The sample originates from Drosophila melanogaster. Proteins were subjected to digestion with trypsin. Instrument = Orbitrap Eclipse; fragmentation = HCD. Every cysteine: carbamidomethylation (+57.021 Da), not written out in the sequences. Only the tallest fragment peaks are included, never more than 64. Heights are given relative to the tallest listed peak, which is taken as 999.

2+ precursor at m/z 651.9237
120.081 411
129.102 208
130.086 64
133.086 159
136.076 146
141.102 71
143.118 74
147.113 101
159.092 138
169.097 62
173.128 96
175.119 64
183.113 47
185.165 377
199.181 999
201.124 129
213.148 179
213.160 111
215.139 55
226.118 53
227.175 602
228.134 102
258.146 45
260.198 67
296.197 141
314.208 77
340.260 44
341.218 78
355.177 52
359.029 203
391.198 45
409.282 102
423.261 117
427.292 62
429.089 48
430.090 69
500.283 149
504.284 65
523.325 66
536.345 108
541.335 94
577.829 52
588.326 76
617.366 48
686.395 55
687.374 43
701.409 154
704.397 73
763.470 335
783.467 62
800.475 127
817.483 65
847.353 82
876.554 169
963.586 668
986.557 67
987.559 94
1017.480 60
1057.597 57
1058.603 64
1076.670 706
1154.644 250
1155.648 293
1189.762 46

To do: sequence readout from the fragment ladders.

Precursor m/z 651.9237 at 2+ works out to 1301.833 Da neutral mass.

y-ion ladder, read starting at the C-terminus, from H2O plus a proton (19.018):
y1 147.113: +128.095 = K
y2 260.198: +113.085 = L/I
y3 423.261: +163.063 = Y
y4 536.345: +113.084 = L/I
y6 763.470: +227.125 = a mass that would fit A + R, or L/I + N, or Q + V
y7 876.554: +113.084 = L/I
y8 963.586: +87.032 = S
y9 1076.670: +113.084 = L/I
y10 1189.762: +113.092 = L/I
From the final y ion to the whole peptide (MH+): 113.08 = L/I

Take a proton (1.007) as the start and read the b series from the N-terminus:
b2 227.175: +226.168 = a mass that would fit L/I + L/I
b3 340.260: +113.085 = L/I
b4 427.292: +87.032 = S

These singly charged ions give only part of the sequence: LLLSL<227.125>LYLK. Each L may be isoleucine.

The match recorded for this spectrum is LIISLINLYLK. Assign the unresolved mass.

Gap 227.125 -> IN (227.127)
Whole peptide: calculated 1301.832 Da, measured 1301.833.

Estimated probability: 99%
Fragment ions:
129.102  y1-H2O
130.086  y1-NH3
136.076  immonium Y
147.113  y1
173.128  internal-IS-CO
183.113  internal-IS-H2O
199.181  a2
201.124  internal-IS
227.175  b2
228.134  internal-IN
260.198  y2
296.197  internal-IIS-H2O
314.208  internal-IIS
340.260  b3
341.218  internal-LIN
391.198  internal-NLY
409.282  b4-H2O
423.261  y3
427.292  b4
504.284  internal-INLY
536.345  y4
763.470  y6
876.554  y7
963.586  y8
1076.670  y9
1189.762  y10